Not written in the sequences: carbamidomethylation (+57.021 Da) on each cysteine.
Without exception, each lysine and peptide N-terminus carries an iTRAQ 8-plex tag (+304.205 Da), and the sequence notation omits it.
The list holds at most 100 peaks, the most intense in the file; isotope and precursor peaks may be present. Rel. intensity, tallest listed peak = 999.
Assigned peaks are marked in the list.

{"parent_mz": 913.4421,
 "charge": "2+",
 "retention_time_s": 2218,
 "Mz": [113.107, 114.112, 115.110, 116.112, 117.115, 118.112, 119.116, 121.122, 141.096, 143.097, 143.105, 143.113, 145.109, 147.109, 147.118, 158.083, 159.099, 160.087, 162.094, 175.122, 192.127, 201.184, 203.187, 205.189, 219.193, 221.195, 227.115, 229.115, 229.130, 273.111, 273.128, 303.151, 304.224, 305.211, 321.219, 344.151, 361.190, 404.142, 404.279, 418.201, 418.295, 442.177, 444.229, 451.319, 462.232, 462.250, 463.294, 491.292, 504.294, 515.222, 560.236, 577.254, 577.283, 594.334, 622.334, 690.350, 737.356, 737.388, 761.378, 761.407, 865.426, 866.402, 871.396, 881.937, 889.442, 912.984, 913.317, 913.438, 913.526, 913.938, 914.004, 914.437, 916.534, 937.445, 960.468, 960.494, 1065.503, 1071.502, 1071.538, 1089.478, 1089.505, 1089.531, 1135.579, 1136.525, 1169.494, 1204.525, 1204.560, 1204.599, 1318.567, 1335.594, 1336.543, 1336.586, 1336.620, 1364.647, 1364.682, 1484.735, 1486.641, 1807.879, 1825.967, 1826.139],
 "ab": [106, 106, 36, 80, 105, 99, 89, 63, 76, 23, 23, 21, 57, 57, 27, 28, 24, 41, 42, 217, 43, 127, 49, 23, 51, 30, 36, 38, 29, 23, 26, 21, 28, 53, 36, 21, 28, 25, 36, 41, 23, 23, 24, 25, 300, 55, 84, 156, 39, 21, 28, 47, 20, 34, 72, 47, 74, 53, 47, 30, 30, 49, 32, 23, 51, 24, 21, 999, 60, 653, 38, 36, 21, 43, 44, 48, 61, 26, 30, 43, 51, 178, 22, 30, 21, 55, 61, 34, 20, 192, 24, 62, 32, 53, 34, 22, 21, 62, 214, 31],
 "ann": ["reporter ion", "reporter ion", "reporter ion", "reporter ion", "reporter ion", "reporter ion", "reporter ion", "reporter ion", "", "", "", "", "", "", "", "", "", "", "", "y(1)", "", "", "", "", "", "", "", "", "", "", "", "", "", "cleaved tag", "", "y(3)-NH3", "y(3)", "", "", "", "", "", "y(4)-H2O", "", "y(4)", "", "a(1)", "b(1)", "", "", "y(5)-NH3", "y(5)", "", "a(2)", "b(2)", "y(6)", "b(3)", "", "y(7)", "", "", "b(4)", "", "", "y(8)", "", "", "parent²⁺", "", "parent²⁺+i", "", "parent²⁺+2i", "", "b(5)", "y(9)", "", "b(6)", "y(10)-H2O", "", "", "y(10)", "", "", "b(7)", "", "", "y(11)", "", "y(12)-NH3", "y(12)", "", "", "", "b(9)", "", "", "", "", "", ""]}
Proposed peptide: WMDEAQALDTADR, high
Modified residues: only the fixed ones; Chemical formula: C70[13C]7H120N21[15N]O27S; Calculated monoisotopic mass: 1824.8619 Da; Matched intensity: 63%; Bonds covered: 11 of 12; Taxon: Mus musculus; Measured neutral mass: 1824.870 Da; Order taken from the database: A11-D12

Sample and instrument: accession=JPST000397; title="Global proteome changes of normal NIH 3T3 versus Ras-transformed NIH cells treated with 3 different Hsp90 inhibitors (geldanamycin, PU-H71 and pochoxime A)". The sample originates from Mus musculus. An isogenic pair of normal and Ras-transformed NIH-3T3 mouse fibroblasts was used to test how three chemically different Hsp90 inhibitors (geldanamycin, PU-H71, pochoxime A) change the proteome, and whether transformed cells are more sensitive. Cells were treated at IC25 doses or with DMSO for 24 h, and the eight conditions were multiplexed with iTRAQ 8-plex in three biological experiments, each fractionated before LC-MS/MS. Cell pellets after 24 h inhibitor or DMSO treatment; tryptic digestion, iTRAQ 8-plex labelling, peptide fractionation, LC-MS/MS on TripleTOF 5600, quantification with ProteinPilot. Sample conditions: material: cultured fibroblast cells; time: 24 h treatment; medium: DMEM with 10% fetal bovine serum; mixed in run: normal NIH-3T3 and Ras-transformed NIH-3T3 cells treated with vehicle (DMSO), geldanamycin, PU-H71 or pochoxime A. The sample was digested using trypsin. Measured on TripleTOF 5600.